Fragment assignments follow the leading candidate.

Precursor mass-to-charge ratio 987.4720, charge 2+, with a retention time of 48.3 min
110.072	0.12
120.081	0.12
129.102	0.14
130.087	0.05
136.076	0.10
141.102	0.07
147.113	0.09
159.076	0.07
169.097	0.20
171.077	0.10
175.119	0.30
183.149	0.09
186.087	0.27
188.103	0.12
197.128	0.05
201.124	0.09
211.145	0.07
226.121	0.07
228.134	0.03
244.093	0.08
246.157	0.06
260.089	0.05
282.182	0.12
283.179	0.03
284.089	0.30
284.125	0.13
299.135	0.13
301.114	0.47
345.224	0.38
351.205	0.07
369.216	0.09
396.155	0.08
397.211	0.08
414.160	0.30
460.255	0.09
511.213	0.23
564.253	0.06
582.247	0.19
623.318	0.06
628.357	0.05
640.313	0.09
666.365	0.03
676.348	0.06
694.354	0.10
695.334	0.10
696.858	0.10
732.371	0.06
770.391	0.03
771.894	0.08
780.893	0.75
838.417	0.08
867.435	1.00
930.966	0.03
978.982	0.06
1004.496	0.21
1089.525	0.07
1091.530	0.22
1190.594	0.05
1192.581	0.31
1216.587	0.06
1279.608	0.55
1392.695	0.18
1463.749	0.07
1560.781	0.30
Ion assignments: Imm-H 110.072, Imm-F 120.081, Imm-Y 136.076, internal-PA-CO 141.102, internal-PA 169.097, b(2)+ 171.077, y(1)+ 175.119, internal-GQ 186.087, internal-LS 201.124, internal-QD 244.093, y(2)+ 246.157, internal-PAL 282.182, internal-DPA 284.125, b(3)+ 299.135, internal-GQD 301.114, y(3)+ 345.224, internal-PALS 369.216, b(4)-H2O+ 396.155, internal-DPAL 397.211, b(4)+ 414.160, y(4)+ 460.255, b(5)+ 511.213, b(6)+ 582.247, y(5)+ 623.318, y(11)++ 640.313, b(7)+ 695.334, y(12)++ 696.858, y(13)++ 732.371, y(6)+ 770.391, y(14)-H2O++ 771.894, y(14)++ 780.893, y(15)++ 838.417, y(7)+ 867.435, y(8)+ 1004.496, y(9)+ 1091.530, y(10)+ 1192.581, y(11)+ 1279.608, y(12)+ 1392.695, y(13)+ 1463.749, y(14)+ 1560.781
First choice: [Acetyl]-AGQDPALSTSHPFYDVAR (prob. 0.99)
Modifications: acetylation on the N-terminus
Elemental formula: C87H128N24O29
Calculated monoisotopic mass: 1972.9279 Da
Mass error: +0.8 ppm
Backbone bonds with an ion: 16 of 17
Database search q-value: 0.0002
Source protein: Rho GTPase-activating protein 8 (ARHGAP8, P85298)
Precursor neutral mass: 1972.929 Da
Stretches of unproven order: A1-G2

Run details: The sample under study is from Homo sapiens. Sample conditions: strain: HEK293T; material: cells; genotype: Flag empty vector; treatment: pull-down control (Flag empty vector); extract: anti-Flag immunoprecipitate. Digestion: trypsin. Peptides were fragmented with HCD and the spectra were recorded on Q Exactive.